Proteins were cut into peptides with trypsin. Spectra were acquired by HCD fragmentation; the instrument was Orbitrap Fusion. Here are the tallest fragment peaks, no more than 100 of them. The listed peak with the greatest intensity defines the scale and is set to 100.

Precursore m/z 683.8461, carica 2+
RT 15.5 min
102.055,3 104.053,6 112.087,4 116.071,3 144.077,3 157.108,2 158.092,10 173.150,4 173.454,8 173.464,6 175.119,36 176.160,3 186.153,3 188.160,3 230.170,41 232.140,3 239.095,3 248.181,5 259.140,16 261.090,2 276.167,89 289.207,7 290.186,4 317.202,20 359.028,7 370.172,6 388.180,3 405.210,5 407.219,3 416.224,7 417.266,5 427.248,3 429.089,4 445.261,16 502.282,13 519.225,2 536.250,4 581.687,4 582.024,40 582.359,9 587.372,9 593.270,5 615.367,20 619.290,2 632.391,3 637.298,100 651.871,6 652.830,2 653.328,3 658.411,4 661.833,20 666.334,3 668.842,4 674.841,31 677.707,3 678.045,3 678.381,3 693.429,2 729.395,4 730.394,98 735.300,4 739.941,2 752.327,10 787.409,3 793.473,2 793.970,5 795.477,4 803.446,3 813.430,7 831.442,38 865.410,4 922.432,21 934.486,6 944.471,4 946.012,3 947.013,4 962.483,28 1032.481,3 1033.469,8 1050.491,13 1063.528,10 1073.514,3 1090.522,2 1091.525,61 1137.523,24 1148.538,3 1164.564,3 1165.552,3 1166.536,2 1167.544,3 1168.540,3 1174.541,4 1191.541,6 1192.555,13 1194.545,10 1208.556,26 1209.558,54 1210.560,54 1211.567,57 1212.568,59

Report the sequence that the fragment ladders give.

Given a precursor m/z of 683.8461 and a charge of 2+, the neutral mass equals 1365.678 Da.

y ions: C-terminus first, starting mass water plus a proton (19.018):
y1 175.119: +156.101 = R
y2 276.167: +101.048 = T
y3 405.210: +129.043 = E
y4 536.250: +131.040 = M
y5 637.298: +101.048 = T
y6 752.327: +115.029 = D
y7 865.410: +113.083 = L/I
y8 922.432: +57.022 = G
y9 1050.491: +128.059 = Q
The gap from the last y ion to the whole peptide (MH+) is 316.19, which corresponds to S with the terminal +229.16

b ladder, starting at 1.007 for a proton, read from the N-terminus:
b1 317.202: +316.195 = S with the terminal +229.16
b2 445.261: +128.059 = Q
b3 502.282: +57.021 = G
b4 615.367: +113.085 = L/I
b5 730.394: +115.027 = D
b6 831.442: +101.048 = T
b7 962.483: +131.041 = M
b8 1091.525: +129.042 = E
Last b ion to whole peptide (MH+, less water): 257.15 = a gap, perhaps R + T

Match: [TMT6plex]-SQGIDTMETR, calculated mass 1365.676 Da. The masses do not tell L from I, so that choice is not read from the ladders.

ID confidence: confident
Interpreted peaks: imm(E) (102.055) | imm(M) (104.053) | imm(R-NH3) (112.087) | y1-H2O (157.108) | y1-NH3 (158.092) | y1 (175.119) | intact tag (230.170) | y2-NH3 (259.140) | int. ME (261.090) | y2 (276.167) | a1 (289.207) | b1 (317.202) | y3-NH3 (388.180) | y3 (405.210) | a2 (417.266) | b2-H2O (427.248) | b2 (445.261) | b3 (502.282) | y4-NH3 (519.225) | y4 (536.250) | a4 (587.372) | b4 (615.367) | y5-H2O (619.290) | y5 (637.298) | p-H2O++ (674.841) | b5 (730.394) | y6-NH3 (735.300) | y6 (752.327) | a6 (803.446) | b6-H2O (813.430) | b6 (831.442) | y7 (865.410) | y8 (922.432) | a7 (934.486) | b7-H2O (944.471) | b7 (962.483) | y9-H2O (1032.481) | y9-NH3 (1033.469) | y9 (1050.491) | a8 (1063.528) | b8-H2O (1073.514) | b8 (1091.525)